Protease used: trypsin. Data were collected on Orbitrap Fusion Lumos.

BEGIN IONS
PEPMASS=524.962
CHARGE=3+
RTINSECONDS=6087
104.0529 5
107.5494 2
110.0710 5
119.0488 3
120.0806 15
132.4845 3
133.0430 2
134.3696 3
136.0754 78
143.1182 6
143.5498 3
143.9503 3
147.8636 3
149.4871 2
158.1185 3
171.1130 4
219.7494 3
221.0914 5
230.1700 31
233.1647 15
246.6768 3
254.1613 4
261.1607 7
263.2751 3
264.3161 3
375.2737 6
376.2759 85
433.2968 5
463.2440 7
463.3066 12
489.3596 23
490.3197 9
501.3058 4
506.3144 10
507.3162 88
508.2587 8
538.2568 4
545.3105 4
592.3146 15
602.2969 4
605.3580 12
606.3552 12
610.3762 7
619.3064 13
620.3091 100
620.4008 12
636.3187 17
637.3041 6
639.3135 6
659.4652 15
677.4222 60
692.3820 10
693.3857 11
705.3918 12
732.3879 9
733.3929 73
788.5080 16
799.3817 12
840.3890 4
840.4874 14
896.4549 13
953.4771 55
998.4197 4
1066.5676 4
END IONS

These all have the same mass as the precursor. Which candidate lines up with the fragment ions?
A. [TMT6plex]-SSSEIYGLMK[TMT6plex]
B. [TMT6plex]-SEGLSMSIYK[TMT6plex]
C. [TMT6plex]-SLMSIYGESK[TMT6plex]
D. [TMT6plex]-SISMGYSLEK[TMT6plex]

Choice A ([TMT6plex]-SSSEIYGLMK[TMT6plex]). The number of matched b and y ions is 11 for A, 1 for B, 2 for C and 2 for D.

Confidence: 0.99
Assigned peaks:
| m/z | ion |
|---|---|
| 620.3091 | b4+ |
| 507.3162 | y2+ |
| 376.2759 | y1+ |
| 136.0754 | Y immonium |
| 733.3929 | b5+ |
| 677.4222 | y4+ |
| 953.4771 | b7+ |
| 230.1700 | cleaved tag |
| 592.3146 | a4+ |
| 840.4874 | y5+ |
| 896.4549 | b6+ |
| 620.4008 | y3+ |
| 143.1182 | int GL-CO |
| 104.0529 | M immonium |
| 221.0914 | int YG |
| 1066.5676 | b8+ |
| 171.1130 | int GL |
| 254.1613 | y2++ |
| 602.2969 | b4-H2O+ |